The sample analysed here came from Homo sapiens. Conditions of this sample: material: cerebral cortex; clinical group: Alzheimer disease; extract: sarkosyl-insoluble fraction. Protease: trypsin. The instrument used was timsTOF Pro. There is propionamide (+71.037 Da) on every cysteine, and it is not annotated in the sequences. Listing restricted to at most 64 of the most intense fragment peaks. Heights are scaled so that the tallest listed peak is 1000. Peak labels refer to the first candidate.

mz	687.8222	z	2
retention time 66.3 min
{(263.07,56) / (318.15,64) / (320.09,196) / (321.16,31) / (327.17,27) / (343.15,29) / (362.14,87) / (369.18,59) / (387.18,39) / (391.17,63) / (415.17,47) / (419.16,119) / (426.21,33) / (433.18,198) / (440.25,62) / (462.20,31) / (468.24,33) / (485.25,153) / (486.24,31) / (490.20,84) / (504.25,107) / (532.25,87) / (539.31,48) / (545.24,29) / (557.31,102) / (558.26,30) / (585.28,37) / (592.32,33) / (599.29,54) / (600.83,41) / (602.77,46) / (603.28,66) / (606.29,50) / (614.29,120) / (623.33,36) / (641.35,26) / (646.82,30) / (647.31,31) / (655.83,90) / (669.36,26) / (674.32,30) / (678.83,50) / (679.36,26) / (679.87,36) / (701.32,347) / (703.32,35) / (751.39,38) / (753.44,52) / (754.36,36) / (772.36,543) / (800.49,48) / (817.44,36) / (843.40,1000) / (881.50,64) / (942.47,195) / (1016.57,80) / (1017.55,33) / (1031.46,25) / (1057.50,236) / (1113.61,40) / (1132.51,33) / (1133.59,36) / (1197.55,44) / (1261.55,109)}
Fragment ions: y3 +FYR at 485.25, y4 +E at 614.29, y5 +S at 701.32, y6 +A at 772.36, y7 +A at 843.40, y8 +V at 942.47, y9 +D at 1057.50, y10^2 +M[Oxidation] at 602.77, y11 +G at 1261.55, b3 +IGM[Oxidation] at 318.15, b4 +D at 433.18, b5 +V at 532.25, b6 +A at 603.28, b7 +A at 674.32, y6-H2O at 754.36, y11-CH4SO at 1197.55, b4-CH4SO at 369.18, b5-CH4SO at 468.24, b6-H2O at 585.28, a5 at 504.25, parent-CH4SO^2 at 655.83, internal M[Oxidation]D at 263.07, internal GM[Oxidation]D at 320.09, internal M[Oxidation]DV at 362.14, internal GM[Oxidation]DV at 419.16
Ranked matches:
1) IGM[Oxidation]DVAASEFYR (confidence 99%)
Modified residues: oxidation on M3
Molecular formula: C60H91N15O20S
Precursor error: +0.9 ppm
Bonds covered: 9 of 11
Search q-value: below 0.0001
Measured neutral mass: 1373.630 Da
Termini: one end was not made by the enzyme